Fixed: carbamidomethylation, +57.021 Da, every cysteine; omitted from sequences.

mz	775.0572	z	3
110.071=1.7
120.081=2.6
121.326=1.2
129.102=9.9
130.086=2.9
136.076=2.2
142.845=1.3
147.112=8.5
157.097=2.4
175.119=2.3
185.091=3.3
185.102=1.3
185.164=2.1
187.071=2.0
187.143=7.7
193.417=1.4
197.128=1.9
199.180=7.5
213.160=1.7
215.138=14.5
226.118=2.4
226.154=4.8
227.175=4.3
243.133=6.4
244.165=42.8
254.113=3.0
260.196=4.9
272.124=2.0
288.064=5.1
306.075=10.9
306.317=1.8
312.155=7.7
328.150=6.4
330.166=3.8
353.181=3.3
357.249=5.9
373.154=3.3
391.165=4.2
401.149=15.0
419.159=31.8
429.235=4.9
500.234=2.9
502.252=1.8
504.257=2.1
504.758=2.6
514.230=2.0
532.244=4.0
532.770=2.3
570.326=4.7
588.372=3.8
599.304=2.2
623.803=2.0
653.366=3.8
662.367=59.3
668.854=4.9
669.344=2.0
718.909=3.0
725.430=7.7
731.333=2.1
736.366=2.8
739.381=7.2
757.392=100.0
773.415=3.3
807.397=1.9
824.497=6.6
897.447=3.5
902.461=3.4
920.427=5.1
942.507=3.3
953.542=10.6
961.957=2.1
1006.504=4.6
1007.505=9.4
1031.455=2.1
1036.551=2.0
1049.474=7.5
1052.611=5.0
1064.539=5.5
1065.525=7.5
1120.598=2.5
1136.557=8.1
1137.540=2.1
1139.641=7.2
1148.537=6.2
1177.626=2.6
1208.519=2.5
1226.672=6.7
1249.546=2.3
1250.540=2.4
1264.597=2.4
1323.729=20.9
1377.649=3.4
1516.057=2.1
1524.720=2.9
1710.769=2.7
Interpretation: none found

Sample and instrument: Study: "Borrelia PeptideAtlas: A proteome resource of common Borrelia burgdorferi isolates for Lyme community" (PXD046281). Organism of origin: Borreliella burgdorferi. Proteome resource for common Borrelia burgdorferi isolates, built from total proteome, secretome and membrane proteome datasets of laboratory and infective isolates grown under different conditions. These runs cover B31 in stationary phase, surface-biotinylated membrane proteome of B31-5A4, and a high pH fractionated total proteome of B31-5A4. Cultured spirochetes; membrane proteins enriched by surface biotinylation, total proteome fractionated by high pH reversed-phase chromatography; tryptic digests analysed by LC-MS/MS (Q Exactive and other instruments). Sample details: run type: fraction series; strain: B31-5A4; extract: total proteome, high pH reversed-phase fractionation; fraction: fraction 7.